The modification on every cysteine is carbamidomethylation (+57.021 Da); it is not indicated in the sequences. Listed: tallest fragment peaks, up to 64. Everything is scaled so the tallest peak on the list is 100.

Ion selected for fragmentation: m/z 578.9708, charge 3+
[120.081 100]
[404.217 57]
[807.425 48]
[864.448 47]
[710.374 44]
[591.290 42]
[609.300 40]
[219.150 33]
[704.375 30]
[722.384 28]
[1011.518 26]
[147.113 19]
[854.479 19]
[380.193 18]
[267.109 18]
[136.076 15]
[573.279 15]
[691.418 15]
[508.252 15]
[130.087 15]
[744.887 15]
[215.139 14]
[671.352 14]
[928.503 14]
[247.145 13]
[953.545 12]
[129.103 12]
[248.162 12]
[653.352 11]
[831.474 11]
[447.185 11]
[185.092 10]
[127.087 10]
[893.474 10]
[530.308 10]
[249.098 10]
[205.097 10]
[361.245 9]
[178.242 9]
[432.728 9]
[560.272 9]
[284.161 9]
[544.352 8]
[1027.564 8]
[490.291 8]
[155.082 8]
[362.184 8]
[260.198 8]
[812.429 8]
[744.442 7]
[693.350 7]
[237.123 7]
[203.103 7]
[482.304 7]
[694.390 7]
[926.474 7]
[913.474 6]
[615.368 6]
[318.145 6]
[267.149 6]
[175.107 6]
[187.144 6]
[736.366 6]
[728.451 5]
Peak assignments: 120.081: immonium F, 129.103: y1-H2O, 130.087: y1-NH3, 147.113: y1, 219.150: a2, 247.145: b2, 260.198: y2, 671.352: y13++, 736.366: y14-NH3++, 744.887: y14++, 928.503: y8, 1027.564: y9
Top candidate: VFFGEGAVNNHGVFLK
Assignment confidence: 0.90
Could also be: -
Elemental formula: C82H119N21O21
Theoretical neutral mass: 1733.8889 Da
Error: +0.9 ppm
Share of listed intensity explained: 25%
Bond coverage: 6 of 15
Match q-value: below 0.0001
Measured neutral mass: 1733.891 Da
Looks chimeric with: EHLQTLFGPGYELTK (3+, m/z 578.30): 248.162: y2, 267.109: b2, 361.245: y3, 380.193: b3, 490.291: y4, 508.252: b4, 609.300: b5, 653.352: y5, 710.374: y6, 722.384: b6, 807.425: y7, 864.448: y8, 926.474: b8, 1011.518: y9

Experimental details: The origin of the sample is Moorella thermoacetica ATCC 39073. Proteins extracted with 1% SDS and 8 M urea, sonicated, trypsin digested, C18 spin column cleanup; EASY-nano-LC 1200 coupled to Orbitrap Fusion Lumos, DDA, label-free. Protein digestion was performed with trypsin. Acquisition details: instrument Orbitrap Fusion Lumos, fragmentation HCD.